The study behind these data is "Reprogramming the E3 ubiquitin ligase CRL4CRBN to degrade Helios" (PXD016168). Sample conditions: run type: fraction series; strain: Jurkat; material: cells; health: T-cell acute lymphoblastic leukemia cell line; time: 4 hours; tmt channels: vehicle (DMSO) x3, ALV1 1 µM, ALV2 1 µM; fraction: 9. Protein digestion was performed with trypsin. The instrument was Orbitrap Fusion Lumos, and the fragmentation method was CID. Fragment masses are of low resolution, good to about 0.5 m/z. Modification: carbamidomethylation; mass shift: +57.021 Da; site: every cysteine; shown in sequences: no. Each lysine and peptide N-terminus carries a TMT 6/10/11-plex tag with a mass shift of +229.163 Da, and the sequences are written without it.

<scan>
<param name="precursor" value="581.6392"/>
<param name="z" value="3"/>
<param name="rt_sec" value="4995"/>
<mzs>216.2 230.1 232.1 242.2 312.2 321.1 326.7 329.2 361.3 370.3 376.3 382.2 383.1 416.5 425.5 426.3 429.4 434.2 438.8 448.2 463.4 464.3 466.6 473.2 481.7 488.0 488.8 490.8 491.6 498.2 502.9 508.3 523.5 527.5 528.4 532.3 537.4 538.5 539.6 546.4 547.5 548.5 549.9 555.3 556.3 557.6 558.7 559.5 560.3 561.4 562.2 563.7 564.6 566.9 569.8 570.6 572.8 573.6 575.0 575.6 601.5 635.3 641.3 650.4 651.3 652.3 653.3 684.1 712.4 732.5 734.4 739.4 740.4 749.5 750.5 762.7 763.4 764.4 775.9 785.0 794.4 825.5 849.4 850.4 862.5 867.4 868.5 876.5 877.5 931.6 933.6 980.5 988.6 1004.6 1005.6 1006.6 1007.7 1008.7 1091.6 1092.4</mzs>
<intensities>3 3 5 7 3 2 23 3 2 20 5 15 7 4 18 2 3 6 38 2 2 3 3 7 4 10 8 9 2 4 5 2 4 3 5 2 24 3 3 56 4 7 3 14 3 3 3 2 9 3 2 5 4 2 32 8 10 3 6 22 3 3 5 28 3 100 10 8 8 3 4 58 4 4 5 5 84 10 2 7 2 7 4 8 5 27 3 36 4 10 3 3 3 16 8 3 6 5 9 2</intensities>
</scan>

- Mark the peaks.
  312.2	y2
498.2	y4
555.3	y5
652.3	y6
326.7	y6^2+
739.4	y7
370.3	y7^2+
867.4	y8
434.2	y8^2+
980.5	y9
490.8	y9^2+
650.4	b4
763.4	b5
382.2	b5^2+
876.5	b6
438.8	b6^2+
1004.6	b7
1091.6	b8
546.4	b8^2+
635.3	y6-NH3
537.4	b8-H2O^2+
464.3	a2
575.6	prec-H2O^3+
556.3	y5 isotope
651.3	b4 isotope
653.3	y6 isotope
740.4	y7 isotope
764.4	b5 isotope
868.5	y8 isotope
877.5	b6 isotope
1005.6	b7 isotope
1092.4	b8 isotope

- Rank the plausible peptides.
  DFSALLQSPGDAHR
ID confidence: very strong, 99%
Competing matches: nothing close

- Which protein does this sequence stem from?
  Protein KHNYN (KHNYN, O15037), residues 163 to 176.

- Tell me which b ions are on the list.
  b4, b5, b6, b7 and b8.